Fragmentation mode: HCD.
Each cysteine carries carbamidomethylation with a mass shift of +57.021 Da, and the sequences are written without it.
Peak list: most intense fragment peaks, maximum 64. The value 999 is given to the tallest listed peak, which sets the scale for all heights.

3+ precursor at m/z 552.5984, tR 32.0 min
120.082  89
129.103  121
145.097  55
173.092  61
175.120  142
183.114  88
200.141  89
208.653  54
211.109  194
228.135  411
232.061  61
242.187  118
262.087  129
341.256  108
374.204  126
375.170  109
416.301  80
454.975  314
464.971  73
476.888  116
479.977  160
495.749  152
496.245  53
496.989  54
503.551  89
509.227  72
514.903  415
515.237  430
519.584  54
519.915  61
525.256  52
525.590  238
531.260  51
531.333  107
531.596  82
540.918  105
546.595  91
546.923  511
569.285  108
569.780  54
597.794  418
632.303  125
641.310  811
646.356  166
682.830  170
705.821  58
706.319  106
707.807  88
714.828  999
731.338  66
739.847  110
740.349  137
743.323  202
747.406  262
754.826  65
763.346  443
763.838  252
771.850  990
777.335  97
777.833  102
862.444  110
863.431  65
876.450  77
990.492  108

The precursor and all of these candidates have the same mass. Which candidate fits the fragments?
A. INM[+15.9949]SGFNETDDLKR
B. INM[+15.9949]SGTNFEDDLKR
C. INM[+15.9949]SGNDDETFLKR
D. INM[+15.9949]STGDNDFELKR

Option: A; peptide: INM[+15.9949]SGFNETDDLKR.

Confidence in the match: confident, 99%
Ions assigned: 120.082 is Imm-F, 175.120 is y1, 200.141 is a2, 208.653 is y3++, 211.109 is b2-NH3, 228.135 is b2, 242.187 is internal LK, 262.087 is internal NM[+15.9949], 374.204 is y6++, 375.170 is b3, 416.301 is y3, 476.888 is y12+++, 495.749 is y8++, 514.903 is y13+++, 515.237 is y13+++ isotope, 531.333 is y4, 546.595 is parent-H2O+++, 546.923 is parent-NH3+++, 569.285 is y9++, 597.794 is y10++, 632.303 is y11-H2O++, 641.310 is y11++, 646.356 is y5, 682.830 is y12-CH4SO++, 705.821 is y12-H2O++, 706.319 is y12-NH3++, 714.828 is y12++, 739.847 is y13-CH4SO++, 740.349 is y13-CH4SO++ isotope, 747.406 is y6, 763.346 is y13-NH3++, 771.850 is y13++, 876.450 is y7, 990.492 is y8